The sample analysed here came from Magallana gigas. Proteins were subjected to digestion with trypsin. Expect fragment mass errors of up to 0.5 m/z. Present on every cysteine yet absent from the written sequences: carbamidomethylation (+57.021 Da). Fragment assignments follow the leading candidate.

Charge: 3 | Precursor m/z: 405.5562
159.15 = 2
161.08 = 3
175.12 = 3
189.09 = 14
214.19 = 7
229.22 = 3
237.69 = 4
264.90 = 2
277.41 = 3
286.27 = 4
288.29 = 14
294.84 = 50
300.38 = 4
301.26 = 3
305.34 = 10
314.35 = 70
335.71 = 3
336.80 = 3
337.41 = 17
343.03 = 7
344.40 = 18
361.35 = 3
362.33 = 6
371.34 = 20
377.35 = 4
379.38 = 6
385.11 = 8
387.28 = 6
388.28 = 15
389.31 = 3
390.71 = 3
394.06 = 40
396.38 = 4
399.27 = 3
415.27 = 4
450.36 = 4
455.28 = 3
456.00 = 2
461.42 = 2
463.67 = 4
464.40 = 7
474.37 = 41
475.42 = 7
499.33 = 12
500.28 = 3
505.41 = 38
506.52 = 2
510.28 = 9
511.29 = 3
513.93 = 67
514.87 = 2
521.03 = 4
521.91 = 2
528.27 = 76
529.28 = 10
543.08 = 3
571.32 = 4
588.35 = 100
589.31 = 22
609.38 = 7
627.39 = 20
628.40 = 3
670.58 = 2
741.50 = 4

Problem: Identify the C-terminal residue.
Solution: The residue is arginine (R).

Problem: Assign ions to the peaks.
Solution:
175.12  y1
288.29  y2
474.37  y3
588.35  y4
294.84  y4^2
344.40  y5^2
513.93  y8^2
189.09  b2
286.27  b3
415.27  b4
528.27  b5
627.39  b6
314.35  b6^2
741.50  b7
371.34  b7^2
571.32  y4-NH3
510.28  b5-H2O
609.38  b6-H2O
305.34  b6-H2O^2
161.08  a2
159.15  imm. W
475.42  y3 isotope
511.29  b5-H2O isotope
529.28  b5 isotope
589.31  y4 isotope
628.40  b6 isotope

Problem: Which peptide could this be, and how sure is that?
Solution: TSPEIVNWLR (prob. 99%)

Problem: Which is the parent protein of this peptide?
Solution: Protein disulfide-isomerase (CGI_10026048, K1Q6X5), residues 116 to 125; it is shared, with other genes numbering 5.

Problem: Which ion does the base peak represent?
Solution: The ion y4 gives the peak at m/z 588.35; it corresponds to the last 4 residues (NWLR), charge 1+.